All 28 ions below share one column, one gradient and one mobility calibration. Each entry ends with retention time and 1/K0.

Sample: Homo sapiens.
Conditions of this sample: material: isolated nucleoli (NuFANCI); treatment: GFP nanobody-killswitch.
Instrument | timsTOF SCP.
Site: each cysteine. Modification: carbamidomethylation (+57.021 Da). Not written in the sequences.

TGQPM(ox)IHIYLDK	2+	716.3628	30.9	0.996
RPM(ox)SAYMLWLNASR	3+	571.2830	40.2	0.843
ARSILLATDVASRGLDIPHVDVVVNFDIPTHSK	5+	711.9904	52.2	0.995
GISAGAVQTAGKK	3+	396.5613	13.8	0.694
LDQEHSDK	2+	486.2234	18.7	0.795
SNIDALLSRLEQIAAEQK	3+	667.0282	58.4	0.914
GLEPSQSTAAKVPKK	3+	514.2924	14.1	0.771
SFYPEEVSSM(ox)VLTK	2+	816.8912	39.1	1.041
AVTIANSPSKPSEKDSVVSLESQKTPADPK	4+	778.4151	25.7	1.004
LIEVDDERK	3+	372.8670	16.3	0.695
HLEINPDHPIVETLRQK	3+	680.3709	30.1	0.935
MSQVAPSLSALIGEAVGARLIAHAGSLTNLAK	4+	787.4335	61.7	1.039
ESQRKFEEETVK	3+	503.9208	12.6	0.787
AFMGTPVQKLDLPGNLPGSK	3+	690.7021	43.0	0.888
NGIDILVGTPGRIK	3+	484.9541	38.2	0.823
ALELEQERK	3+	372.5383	16.0	0.686
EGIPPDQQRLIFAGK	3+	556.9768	32.8	0.852
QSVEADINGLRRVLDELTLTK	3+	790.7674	60.1	0.980
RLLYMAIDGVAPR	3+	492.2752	39.2	0.800
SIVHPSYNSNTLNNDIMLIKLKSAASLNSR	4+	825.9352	43.9	1.035
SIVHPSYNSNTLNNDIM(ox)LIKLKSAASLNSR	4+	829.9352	42.1	1.041
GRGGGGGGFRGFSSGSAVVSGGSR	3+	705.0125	23.1	0.892
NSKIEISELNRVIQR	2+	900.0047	33.8	1.168
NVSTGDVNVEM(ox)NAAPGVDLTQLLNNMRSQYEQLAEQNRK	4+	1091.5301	60.5	1.224
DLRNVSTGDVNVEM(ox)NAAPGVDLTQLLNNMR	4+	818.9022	56.3	1.027
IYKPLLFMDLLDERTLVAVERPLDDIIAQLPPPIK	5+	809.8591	63.7	1.032
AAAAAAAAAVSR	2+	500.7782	15.8	0.887
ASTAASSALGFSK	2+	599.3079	24.7	0.905